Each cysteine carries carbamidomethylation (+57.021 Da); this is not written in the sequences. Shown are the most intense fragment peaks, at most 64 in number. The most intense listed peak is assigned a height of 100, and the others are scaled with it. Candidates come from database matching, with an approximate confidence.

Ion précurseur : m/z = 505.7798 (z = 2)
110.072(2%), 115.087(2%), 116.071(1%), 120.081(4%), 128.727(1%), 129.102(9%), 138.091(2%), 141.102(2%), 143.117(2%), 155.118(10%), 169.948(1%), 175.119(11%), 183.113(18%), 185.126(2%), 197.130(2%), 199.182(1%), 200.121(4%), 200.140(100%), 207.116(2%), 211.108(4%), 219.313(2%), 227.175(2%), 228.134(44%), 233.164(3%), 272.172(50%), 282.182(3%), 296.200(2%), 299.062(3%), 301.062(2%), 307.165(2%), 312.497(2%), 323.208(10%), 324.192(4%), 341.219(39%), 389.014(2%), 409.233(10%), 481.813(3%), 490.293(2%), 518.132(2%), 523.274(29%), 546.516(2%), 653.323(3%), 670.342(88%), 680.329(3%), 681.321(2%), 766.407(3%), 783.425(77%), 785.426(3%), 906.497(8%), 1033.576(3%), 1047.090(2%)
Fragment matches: 110.07 Imm-H | 120.08 Imm-F | 175.12 y(1) | 199.18 int(LL-CO) | 200.14 a(2) | 211.11 b(2)-NH3 | 227.18 int(LL) | 228.13 b(2) | 272.17 y(2) | 323.21 b(3)-H2O | 324.19 b(3)-NH3 | 341.22 b(3) | 409.23 y(3) | 523.27 y(4) | 670.34 y(5) | 766.41 y(6)-NH3 | 783.43 y(6)
Best match: NLLFNHPR
Estimated confidence: firm, 99%
Could also be: none in contention
Chemical formula: C46H71N15O11
Monoisotopic mass: 1009.5457 Da
Mass error: -0.7 ppm
Organism: Homo sapiens

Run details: Species of origin: Homo sapiens. Fragmentation was done with HCD.